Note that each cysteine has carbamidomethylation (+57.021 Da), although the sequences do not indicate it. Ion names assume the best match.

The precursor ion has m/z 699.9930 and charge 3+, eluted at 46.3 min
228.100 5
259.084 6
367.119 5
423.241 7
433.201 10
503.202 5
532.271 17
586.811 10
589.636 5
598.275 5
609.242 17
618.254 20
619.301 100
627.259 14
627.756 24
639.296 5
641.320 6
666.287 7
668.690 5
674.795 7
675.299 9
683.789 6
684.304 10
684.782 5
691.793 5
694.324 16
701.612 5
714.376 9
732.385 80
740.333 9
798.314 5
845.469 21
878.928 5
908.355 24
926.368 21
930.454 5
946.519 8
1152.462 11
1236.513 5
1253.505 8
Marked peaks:
619.301,y5
732.385,y6
908.355,b8-18
926.368,b8
845.469,y7
618.254,b11-18^2+
532.271,y4
694.324,precursor-17^3+
627.259,b11^2+
1152.462,b10
586.811,y10^2+
433.201,y3
675.299,b12-18^2+ iso1
714.376,y6-18
740.333,b13^2+
1253.505,b11
946.519,y8
423.241,y7^2+
674.795,b12-18^2+
683.789,b12^2+
503.202,b9-18^2+
First choice: EEAGLHCEPETLLSVEER
ID confidence: 90%
Mods: only the fixed ones
Theoretical neutral mass: 2096.9684 Da
Mass error: -5.4 ppm
Explained intensity: 75%
Bonds covered: 7 of 17
Observed mass: 2096.957 Da

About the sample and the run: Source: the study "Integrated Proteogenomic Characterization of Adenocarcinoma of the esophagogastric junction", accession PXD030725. This one is from Homo sapiens. Sample details: material: esophagogastric junction tissue. Protein cleavage by trypsin. The spectra were recorded on autoflex.